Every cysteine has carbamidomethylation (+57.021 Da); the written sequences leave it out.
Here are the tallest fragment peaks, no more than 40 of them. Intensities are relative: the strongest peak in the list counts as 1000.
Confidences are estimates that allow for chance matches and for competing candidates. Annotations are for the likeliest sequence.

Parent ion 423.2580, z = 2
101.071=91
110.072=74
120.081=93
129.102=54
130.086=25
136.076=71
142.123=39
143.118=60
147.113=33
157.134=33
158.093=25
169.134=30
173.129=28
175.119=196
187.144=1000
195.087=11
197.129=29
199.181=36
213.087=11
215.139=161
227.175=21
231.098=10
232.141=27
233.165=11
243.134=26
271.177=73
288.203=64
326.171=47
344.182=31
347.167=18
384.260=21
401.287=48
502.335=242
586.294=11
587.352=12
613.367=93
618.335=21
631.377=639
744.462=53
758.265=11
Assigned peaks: 175.119 y(1) +R | 288.203 y(2) +I | 401.287 y(3) +L | 502.335 y(4) +T | 631.377 y(5) +E | 744.462 y(6) +L | 215.139 b(2) +TL | 344.182 b(3) +E | 158.093 y(1)-NH3 | 271.177 y(2)-NH3 | 384.260 y(3)-NH3 | 613.367 y(5)-H2O | 197.129 b(2)-H2O | 326.171 b(3)-H2O | 187.144 a(2) | 199.181 internal LI-CO | 213.087 internal ET-H2O | 227.175 internal LI | 231.098 internal ET | 243.134 internal LE
Candidate peptides: {"TLETLIR": "possible", "TLETLLR": "possible"}
The I/L forms fit the peaks equally well.

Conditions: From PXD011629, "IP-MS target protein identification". Monoclonal antibodies were used to immunoprecipitate their target proteins from cell culture extracts, maize or zebrafish tissue lysates. The specific bands, identified by comparison with a negative antibody control on SDS-PAGE and Western blot, were excised and analysed by LC-MS/MS to identify the antigen. Recorded for this sample: material: SDS-PAGE gel band of immunoprecipitate; treatment: immunoprecipitation with monoclonal antibody; extract: antibody pull-down, in-gel digest. Protease for the digest: trypsin. Fragmentation technique: HCD.